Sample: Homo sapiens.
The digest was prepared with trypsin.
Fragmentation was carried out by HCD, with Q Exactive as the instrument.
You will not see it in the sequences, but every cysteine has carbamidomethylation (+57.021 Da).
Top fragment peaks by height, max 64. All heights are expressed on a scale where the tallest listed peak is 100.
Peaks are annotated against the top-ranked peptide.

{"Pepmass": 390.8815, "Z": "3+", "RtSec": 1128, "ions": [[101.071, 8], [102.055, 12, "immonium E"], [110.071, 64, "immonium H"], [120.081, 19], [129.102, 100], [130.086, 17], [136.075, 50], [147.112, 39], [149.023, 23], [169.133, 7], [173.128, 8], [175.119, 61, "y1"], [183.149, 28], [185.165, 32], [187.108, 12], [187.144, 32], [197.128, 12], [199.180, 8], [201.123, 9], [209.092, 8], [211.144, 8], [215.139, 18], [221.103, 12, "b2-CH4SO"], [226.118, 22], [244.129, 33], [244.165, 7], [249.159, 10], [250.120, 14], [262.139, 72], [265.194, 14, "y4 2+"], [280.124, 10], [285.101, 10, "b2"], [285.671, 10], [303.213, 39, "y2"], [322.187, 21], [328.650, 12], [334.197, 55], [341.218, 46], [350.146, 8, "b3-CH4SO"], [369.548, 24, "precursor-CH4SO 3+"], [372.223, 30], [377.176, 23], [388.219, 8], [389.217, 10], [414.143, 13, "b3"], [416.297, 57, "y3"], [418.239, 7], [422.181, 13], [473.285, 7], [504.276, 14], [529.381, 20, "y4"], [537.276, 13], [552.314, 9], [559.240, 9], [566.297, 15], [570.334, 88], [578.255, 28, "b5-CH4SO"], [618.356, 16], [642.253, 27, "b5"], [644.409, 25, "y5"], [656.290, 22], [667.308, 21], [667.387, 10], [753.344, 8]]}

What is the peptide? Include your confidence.
#1 HM(ox)EIDIIKR | near certain

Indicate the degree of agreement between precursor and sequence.
With a calculated m/z of 390.8815, the error comes to 0.0 ppm.

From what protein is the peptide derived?
Vacuolar protein sorting-associated protein 26B (VPS26B, Q4G0F5), residues 204 to 212.

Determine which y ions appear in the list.
y1, y2, y3, y4 and y5.

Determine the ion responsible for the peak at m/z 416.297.
The m/z 416.297 peak is y3, meaning the last 3 residues (IKR), charge 1+.